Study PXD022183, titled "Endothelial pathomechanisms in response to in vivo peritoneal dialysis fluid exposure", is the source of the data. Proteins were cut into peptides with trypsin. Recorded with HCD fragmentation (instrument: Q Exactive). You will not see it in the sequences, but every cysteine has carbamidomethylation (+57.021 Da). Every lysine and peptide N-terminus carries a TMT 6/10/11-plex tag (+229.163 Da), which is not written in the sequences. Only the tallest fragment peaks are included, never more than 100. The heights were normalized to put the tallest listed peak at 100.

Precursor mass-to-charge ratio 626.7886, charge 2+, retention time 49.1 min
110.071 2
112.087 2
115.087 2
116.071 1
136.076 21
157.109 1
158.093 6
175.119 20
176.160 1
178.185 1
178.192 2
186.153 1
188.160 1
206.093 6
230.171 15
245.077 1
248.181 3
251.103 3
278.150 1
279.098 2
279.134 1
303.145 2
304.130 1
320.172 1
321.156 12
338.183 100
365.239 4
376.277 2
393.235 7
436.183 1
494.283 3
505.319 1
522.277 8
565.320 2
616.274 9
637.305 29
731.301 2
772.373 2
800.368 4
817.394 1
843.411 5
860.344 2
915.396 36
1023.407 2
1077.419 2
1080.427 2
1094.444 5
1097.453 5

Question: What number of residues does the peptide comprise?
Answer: Its length is 7 residues.

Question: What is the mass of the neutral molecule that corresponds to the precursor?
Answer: From (m/z − 1.00728) × 2 we get 1251.563 Da.

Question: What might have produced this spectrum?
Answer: YEDYDYR
ID confidence: very high, 99%

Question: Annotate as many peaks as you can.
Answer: imm(R-NH3) at 112.09 | imm(Y) at 136.08 | y1-H2O at 157.11 | y1-NH3 at 158.09 | y1 at 175.12 | whole tag at 230.17 | internal ED at 245.08 | internal DY-CO at 251.10 | internal DY at 279.10 | y2-H2O at 320.17 | y2-NH3 at 321.16 | y2 at 338.18 | a1 at 365.24 | b1 at 393.24 | y3-NH3 at 436.18 | a2 at 494.28 | b2 at 522.28 | y4 at 616.27 | b3 at 637.31 | y5 at 731.30 | a4 at 772.37 | b4 at 800.37 | y6 at 860.34 | b5 at 915.40

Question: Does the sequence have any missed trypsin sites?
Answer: There are none.